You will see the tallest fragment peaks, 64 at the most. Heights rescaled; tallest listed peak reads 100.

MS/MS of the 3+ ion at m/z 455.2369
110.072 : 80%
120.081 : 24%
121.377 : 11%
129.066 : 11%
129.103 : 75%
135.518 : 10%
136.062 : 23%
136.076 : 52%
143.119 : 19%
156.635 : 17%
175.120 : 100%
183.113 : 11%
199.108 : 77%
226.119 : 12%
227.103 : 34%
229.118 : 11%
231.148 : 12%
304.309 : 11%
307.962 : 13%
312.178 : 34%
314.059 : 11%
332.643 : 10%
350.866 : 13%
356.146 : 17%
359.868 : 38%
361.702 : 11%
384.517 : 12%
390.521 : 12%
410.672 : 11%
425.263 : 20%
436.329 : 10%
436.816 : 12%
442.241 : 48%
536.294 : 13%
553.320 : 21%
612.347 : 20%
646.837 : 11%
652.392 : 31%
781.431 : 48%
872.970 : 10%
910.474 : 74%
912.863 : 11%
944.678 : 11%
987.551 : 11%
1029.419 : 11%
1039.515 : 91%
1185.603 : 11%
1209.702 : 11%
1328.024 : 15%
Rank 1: GAVPEEEVQIHR
How sure: firm, 98%
Mods: none; Calculated monoisotopic mass: 1362.6892 Da; Mass error: -0.2 ppm; From protein: Small ribosomal subunit protein uS10 (A0A913Y6D3); Observed mass: 1362.689 Da; Residues whose order the peaks leave open: G1-A2, V3-P4
Fragment annotation:
110.072,immonium H
129.066,b2
175.120,y1
199.108,internal PE-28
227.103,internal PE
229.118,internal EV
312.178,y2
356.146,internal PEE
425.263,y3
536.294,y4-17
553.320,y4
652.392,y5
781.431,y6
910.474,y7
1039.515,y8

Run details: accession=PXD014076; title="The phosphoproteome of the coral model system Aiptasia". The sample material stems from Exaiptasia diaphana. Experimental condition: material: whole anemones; extract: TiO2 phosphopeptide enrichment after high pH fractionation. For digestion, trypsin was used. Fragment m/z values are singly charged equivalents where a charge could be assigned, and as recorded otherwise.